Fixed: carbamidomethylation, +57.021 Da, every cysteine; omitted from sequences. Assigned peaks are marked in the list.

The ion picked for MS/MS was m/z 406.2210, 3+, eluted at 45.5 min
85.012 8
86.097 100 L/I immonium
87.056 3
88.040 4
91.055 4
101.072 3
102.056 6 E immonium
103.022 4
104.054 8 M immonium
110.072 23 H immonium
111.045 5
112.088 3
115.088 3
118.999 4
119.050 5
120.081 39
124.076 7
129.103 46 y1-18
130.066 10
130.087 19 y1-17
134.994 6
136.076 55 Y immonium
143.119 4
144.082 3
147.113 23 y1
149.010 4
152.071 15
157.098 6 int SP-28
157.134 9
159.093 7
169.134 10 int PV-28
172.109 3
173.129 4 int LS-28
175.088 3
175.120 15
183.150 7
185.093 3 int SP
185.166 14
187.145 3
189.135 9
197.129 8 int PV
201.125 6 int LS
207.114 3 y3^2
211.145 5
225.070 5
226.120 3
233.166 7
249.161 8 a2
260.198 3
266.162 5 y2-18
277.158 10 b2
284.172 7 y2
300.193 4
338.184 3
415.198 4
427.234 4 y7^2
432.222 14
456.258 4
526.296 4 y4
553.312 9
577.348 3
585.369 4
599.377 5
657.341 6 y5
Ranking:
1. YLSPVMLEHK (high, 99%)
Modifications: none
Formula: C56H89N13O15S
Explained intensity: 56%
Bonds covered: 7 of 9
Source protein: Tetratricopeptide repeat protein (KsCSTR_05570, A0A2C9CEW8)
Protein positions: 8-17
Observed mass: 1215.641 Da
Residues the ladder does not order: Y1-L2, P4-V5

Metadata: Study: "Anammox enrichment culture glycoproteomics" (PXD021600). The study's record names Candidatus Kuenenia stuttgartensis and Candidatus Brocadia sapporoensis. The sample: material: enrichment culture biomass. The protease used was trypsin. The fragmentation method was HCD, and the measurements were made on Q Exactive.